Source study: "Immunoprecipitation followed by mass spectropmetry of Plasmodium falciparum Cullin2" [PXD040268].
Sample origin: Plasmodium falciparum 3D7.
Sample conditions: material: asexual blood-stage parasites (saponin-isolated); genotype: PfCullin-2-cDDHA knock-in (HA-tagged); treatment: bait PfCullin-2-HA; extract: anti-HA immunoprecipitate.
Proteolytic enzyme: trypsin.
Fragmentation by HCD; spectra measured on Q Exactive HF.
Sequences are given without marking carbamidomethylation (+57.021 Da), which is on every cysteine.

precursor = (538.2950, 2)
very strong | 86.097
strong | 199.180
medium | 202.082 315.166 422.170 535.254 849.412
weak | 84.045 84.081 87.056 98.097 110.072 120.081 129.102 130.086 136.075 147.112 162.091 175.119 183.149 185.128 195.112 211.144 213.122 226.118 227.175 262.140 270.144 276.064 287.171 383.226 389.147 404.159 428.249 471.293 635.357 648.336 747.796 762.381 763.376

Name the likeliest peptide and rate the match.
LISNILCDK
Posterior probability: 99%

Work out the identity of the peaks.
immonium K-NH3 at 84.081 | immonium L/I at 86.097 | immonium N at 87.056 | y1-H2O+ at 129.102 | y1-NH3+ at 130.086 | y1+ at 147.112 | a2+ at 199.180 | internal SN at 202.082 | b2+ at 227.175 | y2+ at 262.140 | internal CD at 276.064 | internal ISN at 315.166 | internal LCD at 389.147 | y3-H2O+ at 404.159 | y3+ at 422.170 | b4+ at 428.249 | y4+ at 535.254 | y5+ at 648.336 | y6+ at 762.381 | y7+ at 849.412